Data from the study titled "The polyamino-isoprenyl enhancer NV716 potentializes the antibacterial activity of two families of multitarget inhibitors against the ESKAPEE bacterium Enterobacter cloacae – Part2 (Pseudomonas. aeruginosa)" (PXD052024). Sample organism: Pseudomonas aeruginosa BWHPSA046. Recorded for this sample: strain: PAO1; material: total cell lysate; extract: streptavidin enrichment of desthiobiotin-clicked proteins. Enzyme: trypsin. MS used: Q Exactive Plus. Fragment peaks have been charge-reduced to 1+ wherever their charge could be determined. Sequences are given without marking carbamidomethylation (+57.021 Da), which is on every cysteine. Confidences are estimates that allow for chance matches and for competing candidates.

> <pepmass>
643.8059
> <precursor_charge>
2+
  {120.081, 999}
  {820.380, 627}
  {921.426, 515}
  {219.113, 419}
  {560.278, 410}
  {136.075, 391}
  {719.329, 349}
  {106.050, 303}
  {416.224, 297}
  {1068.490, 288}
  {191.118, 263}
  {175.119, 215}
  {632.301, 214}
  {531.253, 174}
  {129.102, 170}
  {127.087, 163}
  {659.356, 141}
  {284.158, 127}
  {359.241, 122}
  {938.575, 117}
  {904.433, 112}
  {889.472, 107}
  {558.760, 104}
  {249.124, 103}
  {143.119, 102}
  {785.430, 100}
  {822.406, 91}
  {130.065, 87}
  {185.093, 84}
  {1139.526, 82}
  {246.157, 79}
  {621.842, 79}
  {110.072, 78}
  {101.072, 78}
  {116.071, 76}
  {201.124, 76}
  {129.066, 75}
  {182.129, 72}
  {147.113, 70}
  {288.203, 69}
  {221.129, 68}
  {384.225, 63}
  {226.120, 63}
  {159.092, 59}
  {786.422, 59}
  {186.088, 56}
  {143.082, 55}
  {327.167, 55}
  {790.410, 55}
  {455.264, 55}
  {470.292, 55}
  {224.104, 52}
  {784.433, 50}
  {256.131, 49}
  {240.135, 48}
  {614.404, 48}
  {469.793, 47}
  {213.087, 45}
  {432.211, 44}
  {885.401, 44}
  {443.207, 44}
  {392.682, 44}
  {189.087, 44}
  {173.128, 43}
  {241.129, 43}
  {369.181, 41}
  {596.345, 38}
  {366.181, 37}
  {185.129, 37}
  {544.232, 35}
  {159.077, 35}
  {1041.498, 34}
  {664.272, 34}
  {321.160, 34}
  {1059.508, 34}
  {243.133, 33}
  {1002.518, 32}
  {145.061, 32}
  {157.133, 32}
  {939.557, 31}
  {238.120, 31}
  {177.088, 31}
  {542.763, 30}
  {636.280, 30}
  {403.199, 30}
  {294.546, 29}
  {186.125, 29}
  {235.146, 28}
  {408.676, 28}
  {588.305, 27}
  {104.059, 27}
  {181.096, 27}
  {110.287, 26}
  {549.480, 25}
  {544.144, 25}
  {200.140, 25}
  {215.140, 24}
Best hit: FAFTTSTN[Deamidated]GSPR
Probability correct: 99%
Error: +2.6 ppm; Bond coverage: 9 of 11; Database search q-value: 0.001; Protein: Na(+)-translocating NADH-quinone reductase subunit A (nqrA, Q9HZK6); Residues: 360-371; Protein's organism: Pseudomonas aeruginosa; Neutral mass: 1285.597 Da; Residues whose order the peaks leave open: G9-P11
Annotation: 175.119 -> y1 +R, 416.224 -> y4 +GSP, 531.253 -> y5 +N[Deamidated], 632.301 -> y6 +T, 719.329 -> y7 +S, 820.380 -> y8 +T, 921.426 -> y9 +T, 1068.490 -> y10 +F, 1139.526 -> y11 +A, 219.113 -> b2 +FA, 366.181 -> b3 +F, 191.118 -> a2, 145.061 -> int. GS, 185.093 -> int. SP, 189.087 -> int. TS, 221.129 -> int. FT-CO, 249.124 -> int. FT, 120.081 -> imm(F)